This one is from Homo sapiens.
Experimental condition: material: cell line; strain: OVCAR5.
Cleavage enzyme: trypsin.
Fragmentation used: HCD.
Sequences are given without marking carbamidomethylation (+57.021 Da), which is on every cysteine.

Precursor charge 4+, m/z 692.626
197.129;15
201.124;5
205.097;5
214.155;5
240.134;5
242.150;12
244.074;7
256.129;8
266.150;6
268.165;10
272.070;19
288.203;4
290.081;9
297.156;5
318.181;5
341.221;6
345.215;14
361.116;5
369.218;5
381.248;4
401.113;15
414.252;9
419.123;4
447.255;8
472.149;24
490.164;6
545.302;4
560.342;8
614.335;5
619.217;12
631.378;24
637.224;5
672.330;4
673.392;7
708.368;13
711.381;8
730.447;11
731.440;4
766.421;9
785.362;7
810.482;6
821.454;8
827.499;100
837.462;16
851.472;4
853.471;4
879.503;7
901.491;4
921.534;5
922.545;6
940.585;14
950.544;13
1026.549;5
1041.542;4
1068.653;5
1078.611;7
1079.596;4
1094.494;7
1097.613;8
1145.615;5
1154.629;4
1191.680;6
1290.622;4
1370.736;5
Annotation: y4 at 447.26, y5 at 560.34, y6 at 631.38, y7 at 730.45, y8 at 827.50, y8²⁺ at 414.25, y9 at 940.59, y10 at 1068.65, y20³⁺ at 673.39, b2 at 290.08, b3 at 419.12, b4 at 490.16, b5 at 637.22, b9 at 1094.49, b11 at 1290.62, y8-NH3 at 810.48, b2-H2O at 272.07, b3-H2O at 401.11, b4-H2O at 472.15, b5-H2O at 619.22, internal PV at 197.13, internal LS at 201.12, internal LQ-CO at 214.16, internal PAA at 240.13, internal LQ at 242.15, internal PVA at 268.17, internal GPAA at 297.16, internal CEA at 361.12, internal LPVA at 381.25
Possible identities:
1) ECEAFLSTRPVGPAALQLPVALNSVK (99%)
Theoretical neutral mass: 2766.4738 Da; Backbone bonds with an ion: 14 of 25; Residues the ladder does not order: E1-C2, S7-R9, P10-V11, G12-L16, N23-K26